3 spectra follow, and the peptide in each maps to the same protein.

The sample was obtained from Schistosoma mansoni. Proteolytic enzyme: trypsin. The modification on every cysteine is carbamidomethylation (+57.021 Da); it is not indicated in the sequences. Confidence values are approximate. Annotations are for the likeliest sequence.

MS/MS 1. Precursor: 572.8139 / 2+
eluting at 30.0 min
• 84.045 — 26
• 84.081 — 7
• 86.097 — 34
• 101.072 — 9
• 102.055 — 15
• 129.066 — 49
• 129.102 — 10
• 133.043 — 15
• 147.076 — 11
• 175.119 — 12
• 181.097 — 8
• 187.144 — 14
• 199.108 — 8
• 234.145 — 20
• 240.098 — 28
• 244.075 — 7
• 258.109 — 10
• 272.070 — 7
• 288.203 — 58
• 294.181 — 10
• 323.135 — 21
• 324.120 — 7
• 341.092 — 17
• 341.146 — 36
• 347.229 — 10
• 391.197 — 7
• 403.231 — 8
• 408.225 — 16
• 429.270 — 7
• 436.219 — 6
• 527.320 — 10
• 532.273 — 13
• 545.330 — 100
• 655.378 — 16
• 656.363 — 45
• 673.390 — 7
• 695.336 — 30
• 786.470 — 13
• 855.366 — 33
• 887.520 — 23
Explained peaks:
y2 +SK: 234.145
y3 +I: 347.229
y5 +PT: 545.330
y6 +Q: 673.390
y7 +L: 786.470
y8 +T: 887.520
b2 +EQ: 258.109
y1-H2O: 129.102
y5-H2O: 527.320
y6-H2O: 655.378
y6-NH3: 656.363
b2-H2O: 240.098
b3-H2O: 341.146
a1: 102.055
int PT-H2O: 181.097
int PT: 199.108
Imm-E-H2O: 84.045
Imm-K-NH3: 84.081
Imm-L/I: 86.097
Imm-Q: 101.072
Assignment: EQTLQPTISK
ID confidence: 99%
Competing matches: -
Likely interfering peptide: ECCYEDIR, 2+, precursor 572.72. Ions: y1 175.119, y2 288.203, y3 403.231, y4 532.273, y5 695.336, y6 855.366

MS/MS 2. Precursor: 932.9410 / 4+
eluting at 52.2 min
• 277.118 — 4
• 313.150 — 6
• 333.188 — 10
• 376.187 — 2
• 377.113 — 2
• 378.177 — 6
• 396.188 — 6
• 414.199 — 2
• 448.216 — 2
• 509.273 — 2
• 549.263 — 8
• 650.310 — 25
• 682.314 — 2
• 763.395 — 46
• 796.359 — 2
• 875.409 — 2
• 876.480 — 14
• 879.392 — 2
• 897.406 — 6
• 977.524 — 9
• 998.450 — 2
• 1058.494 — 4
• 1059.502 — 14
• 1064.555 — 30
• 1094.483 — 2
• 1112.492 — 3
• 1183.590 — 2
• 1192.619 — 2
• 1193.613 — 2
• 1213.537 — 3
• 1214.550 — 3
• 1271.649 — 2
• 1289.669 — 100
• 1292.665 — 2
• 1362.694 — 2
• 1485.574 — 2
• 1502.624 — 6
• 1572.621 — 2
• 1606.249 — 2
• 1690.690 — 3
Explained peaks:
y3 +ASR: 333.188
y4 +D: 448.216
y5 +T: 549.263
y6 +T: 650.310
y7 +I: 763.395
y8 +I: 876.480
y9 +T: 977.524
y10 +S: 1064.555
y11 +Q: 1192.619
y12 +P: 1289.669
b6: 682.314
b7 +N: 796.359
b8 +T: 897.406
b9 +T: 998.450
b10 +N: 1112.492
b11 +T: 1213.537
b13 +CE: 1502.624
b15 +ST: 1690.690
y12-H2O: 1271.649
b8-H2O: 879.392
b10-H2O: 1094.483
b13-NH3: 1485.574
b14-NH3: 1572.621
int FE: 277.118
int PQS: 313.150
int FEV: 376.187
int CES: 377.113
int PQST: 414.199
y11 13C: 1193.613
b11 13C: 1214.550
Assignment: TVESHQNTTNTCESTSFEVSSIPQSTIITTDASR
ID confidence: 90%
Competing matches: -

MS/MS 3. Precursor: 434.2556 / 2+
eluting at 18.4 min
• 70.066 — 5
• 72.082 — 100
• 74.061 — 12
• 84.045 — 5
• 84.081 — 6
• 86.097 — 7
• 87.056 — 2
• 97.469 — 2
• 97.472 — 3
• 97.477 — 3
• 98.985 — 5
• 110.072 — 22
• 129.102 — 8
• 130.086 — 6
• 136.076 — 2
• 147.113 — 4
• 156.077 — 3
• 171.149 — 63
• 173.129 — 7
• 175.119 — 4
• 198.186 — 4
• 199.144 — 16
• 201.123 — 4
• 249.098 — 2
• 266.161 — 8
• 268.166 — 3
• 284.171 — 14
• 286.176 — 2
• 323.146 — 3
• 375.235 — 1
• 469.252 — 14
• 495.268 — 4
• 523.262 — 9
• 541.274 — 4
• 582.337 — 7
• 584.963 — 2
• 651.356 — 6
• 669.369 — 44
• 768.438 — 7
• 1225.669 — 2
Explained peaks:
y1 +K: 147.113
y2 +H: 284.171
y4 +GQ: 469.252
y5 +L: 582.337
y6 +S: 669.369
y7 +V: 768.438
b2 +VV: 199.144
b3 +S: 286.176
y1-H2O: 129.102
y1-NH3: 130.086
y2-H2O: 266.161
y6-H2O: 651.356
b3-H2O: 268.166
a2: 171.149
int SL-CO: 173.129
int SL: 201.123
int GQH: 323.146
Imm-V: 72.082
Imm-Q-NH3: 84.045
Imm-K-NH3: 84.081
Imm-L/I: 86.097
Imm-H: 110.072
Assignment: VVSLGQHK
ID confidence: 99%
Competing matches: -

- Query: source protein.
  Large ribosomal subunit protein eL6 (A0A5K4FBP0).

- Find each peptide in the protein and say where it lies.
  TVESHQNTTNTCESTSFEVSSIPQSTIITTDASR (846-879), EQTLQPTISK (893-902), VVSLGQHK (1290-1297).

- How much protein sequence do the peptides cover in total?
  52 of 1431 residues; coverage 4%.